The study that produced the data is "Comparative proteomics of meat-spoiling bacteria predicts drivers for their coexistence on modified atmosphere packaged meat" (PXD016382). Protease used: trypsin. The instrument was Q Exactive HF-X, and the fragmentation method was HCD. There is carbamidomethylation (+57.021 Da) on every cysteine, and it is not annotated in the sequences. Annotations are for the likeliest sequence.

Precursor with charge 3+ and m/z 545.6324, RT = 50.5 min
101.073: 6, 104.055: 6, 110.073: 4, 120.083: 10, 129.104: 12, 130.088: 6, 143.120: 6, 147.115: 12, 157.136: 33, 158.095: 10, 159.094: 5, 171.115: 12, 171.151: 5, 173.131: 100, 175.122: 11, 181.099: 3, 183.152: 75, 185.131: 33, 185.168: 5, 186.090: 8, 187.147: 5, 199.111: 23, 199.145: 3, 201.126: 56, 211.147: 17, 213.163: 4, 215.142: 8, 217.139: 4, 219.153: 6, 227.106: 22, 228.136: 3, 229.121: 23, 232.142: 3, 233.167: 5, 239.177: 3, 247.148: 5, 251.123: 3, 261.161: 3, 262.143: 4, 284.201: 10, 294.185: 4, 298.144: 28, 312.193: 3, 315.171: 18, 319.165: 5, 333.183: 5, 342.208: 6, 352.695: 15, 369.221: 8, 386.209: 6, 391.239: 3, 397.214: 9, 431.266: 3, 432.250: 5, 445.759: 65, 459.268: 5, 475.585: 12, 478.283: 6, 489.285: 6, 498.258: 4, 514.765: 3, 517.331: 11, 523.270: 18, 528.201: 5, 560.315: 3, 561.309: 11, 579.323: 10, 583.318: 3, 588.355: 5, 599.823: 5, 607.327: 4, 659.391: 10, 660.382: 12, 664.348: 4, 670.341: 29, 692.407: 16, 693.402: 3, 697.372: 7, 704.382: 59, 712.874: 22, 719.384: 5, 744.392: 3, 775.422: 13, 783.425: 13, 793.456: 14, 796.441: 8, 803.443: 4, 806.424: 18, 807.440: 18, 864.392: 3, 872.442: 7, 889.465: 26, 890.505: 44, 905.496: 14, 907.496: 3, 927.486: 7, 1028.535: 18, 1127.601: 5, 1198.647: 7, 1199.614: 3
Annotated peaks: 147.115 [y1+], 262.143 [y2+], 333.183 [y3+], 583.318 [y5+], 697.372 [y6+], 796.441 [y7+], 927.486 [y8+], 1028.535 [y9+], 514.765 [y9++], 1127.601 [y10+], 1198.647 [y11+], 599.823 [y11++], 664.348 [y12++], 712.874 [y13++], 475.585 [y13+++], 211.147 [b2+], 129.104 [y1-H2O+], 130.088 [y1-NH3+], 315.171 [y3-H2O+], 183.152 [a2+], 104.055 [immonium M], 110.073 [immonium H]
Plausible peptides:
1. PIPEAVTMVNHLADK (98%)
Mods: none | Share of listed intensity explained: 21% | Backbone bonds with an ion: 12 of 14 | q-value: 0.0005 | Observed mass: 1633.875 Da